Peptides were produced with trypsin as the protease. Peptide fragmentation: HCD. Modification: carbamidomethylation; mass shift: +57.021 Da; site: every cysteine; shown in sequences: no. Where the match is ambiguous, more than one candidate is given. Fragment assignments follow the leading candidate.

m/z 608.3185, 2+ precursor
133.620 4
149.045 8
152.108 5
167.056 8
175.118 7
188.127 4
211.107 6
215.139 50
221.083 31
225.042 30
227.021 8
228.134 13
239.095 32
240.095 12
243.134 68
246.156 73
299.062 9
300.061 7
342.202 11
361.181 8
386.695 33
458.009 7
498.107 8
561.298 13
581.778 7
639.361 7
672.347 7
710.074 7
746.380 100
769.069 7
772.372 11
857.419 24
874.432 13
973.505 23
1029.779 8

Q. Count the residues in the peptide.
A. A total of 11 residues.

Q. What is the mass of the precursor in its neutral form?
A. The value is 1214.622 Da, the product of (m/z − 1.00728) and 2.

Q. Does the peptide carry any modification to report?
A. Affirmative: deamidation on Q2.

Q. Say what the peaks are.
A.
m/z 175.118: y1
m/z 215.139: a2
m/z 228.134: internal VQ
m/z 243.134: b2
m/z 246.156: y2
m/z 342.202: b3
m/z 361.181: y3
m/z 561.298: y5
m/z 746.380: y7
m/z 857.419: y8-17
m/z 874.432: y8
m/z 973.505: y9

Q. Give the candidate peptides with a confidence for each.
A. LQ(deam)VQGQSIDAR
Confidence: near certain

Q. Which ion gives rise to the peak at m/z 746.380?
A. At m/z 746.380 the ion is y7, which denotes the last 7 residues (GQSIDAR), charge 1+.

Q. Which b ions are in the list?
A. b2 and b3.